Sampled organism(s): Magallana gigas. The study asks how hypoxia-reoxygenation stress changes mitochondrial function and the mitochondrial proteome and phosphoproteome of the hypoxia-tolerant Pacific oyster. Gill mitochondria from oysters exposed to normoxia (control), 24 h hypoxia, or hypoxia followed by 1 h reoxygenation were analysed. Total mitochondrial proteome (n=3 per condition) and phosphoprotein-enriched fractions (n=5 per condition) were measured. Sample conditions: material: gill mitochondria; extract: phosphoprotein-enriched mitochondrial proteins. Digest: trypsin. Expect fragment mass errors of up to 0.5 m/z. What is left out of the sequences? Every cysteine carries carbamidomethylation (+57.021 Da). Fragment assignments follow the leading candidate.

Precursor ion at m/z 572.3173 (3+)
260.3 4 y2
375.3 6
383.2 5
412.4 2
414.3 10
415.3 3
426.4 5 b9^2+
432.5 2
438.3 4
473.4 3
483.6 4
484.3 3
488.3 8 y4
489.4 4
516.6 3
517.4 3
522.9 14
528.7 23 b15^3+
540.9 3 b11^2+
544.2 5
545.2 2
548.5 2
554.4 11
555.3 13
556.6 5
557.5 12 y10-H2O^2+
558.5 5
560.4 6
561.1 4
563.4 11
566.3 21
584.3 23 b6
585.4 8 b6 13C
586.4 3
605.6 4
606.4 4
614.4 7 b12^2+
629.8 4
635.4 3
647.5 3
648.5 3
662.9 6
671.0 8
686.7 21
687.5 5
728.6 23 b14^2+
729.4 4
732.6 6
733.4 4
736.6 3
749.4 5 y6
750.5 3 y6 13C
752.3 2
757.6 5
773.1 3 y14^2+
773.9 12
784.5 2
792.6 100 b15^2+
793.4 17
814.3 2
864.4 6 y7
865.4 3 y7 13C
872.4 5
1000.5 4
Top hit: GLKEGVPGLDNFLDKL
Estimated confidence: very high
Modified residues: none
Monoisotopic mass: 1713.9301 Da
Mass error: -0.0 ppm
Matched intensity: 46%
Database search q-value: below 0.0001
Measured neutral mass: 1713.930 Da
Stretches of unproven order: G1-L2, K3-V6, P7-L9, L13-D14